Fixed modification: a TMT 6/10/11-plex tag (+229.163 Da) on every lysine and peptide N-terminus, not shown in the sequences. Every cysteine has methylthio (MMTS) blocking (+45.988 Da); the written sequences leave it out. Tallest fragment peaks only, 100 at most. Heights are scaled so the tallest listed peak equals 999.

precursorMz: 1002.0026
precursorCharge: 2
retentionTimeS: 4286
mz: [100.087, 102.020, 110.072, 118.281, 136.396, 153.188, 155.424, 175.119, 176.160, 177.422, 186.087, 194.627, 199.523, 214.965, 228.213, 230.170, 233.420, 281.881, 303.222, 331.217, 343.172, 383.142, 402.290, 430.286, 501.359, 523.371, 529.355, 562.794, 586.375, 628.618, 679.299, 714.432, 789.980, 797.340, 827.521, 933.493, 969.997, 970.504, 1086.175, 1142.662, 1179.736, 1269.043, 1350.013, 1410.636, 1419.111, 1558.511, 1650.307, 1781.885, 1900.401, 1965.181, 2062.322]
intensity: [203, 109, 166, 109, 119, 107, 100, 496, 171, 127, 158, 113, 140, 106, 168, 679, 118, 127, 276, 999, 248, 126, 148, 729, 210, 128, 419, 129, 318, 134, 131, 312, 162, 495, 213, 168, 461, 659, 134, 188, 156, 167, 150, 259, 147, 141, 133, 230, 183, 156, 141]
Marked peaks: 175.119: y1 | 331.217: b1 | 430.286: b2 | 529.355: b3 | 586.375: b4 | 714.432: b5 | 827.521: b6 | 1142.662: b9 | 797.340: y7-CH4SO | 303.222: a1 | 402.290: a2 | 501.359: a3 | 969.997: precursor-CH4SO++ | 230.170: whole tag | 970.504: precursor-CH4SO++ isotope
Potential peptides: {"TVVGQITVDMM[Oxidation]YGGMR": 0.45, "TVVGQITVDM[Oxidation]MYGGMR": 0.40, "TVVGQITVDMMYGGM[Oxidation]R": 0.15}
The peaks do not settle the modification site.
Source protein: Citrate synthase (CS, A0A5F9DU85) | Protein positions: 58-73 | Species: Oryctolagus cuniculus | Neutral mass: 2001.991 Da

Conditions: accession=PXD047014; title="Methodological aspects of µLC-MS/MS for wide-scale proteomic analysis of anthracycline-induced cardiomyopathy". The sample was obtained from Oryctolagus cuniculus. The proteins were cleaved with trypsin. Instrument = Q Exactive; fragmentation = HCD.